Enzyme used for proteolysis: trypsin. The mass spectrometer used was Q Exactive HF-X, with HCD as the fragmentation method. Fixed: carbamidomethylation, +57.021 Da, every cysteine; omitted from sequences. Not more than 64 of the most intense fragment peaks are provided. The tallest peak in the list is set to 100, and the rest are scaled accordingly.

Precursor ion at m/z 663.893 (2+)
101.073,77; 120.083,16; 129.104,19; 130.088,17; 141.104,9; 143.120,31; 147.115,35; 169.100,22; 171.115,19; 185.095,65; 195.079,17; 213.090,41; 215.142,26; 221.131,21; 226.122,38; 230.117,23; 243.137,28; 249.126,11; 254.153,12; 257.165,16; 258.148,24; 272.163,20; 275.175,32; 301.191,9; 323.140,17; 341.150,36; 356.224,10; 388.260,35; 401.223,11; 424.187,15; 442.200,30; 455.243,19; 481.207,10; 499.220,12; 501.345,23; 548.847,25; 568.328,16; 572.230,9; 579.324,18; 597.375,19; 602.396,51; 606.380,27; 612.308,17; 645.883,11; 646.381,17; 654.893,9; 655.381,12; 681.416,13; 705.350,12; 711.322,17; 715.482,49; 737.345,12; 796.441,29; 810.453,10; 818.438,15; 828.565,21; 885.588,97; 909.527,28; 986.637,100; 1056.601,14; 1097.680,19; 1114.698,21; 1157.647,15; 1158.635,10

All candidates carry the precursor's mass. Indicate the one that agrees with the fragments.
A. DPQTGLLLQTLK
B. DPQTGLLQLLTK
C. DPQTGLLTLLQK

Answer: C
Matches (b and y ions) = 13 for A, 13 for B and 16 for C.

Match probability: 99%
Interpreted peaks: 101.07 immonium Q, 129.10 y1-H2O, 130.09 y1-NH3, 147.12 y1, 185.10 a2, 195.08 b2-H2O, 213.09 b2, 215.14 internal LT, 226.12 internal PQ, 230.12 internal QT, 257.17 y2-H2O, 258.15 y2-NH3, 275.18 y2, 323.14 b3-H2O, 341.15 b3, 388.26 y3, 424.19 b4-H2O, 442.20 b4, 481.21 b5-H2O, 499.22 b5, 501.35 y4, 548.85 y10-H2O^2, 597.38 y11-H2O^2, 602.40 y5, 606.38 y11^2, 612.31 b6, 654.89 parent-H2O^2, 655.38 parent-NH3^2, 715.48 y6, 828.57 y7, 885.59 y8, 986.64 y9, 1097.68 y10-NH3, 1114.70 y10
Likely also present: GITFLDLLGNHK, 2+, precursor 664.38. Ions: 171.12 b2, 272.16 b3, 455.24 y4, 568.33 y5, 681.42 y6, 796.44 y7, 909.53 y8, 1056.60 y9, 1157.65 y10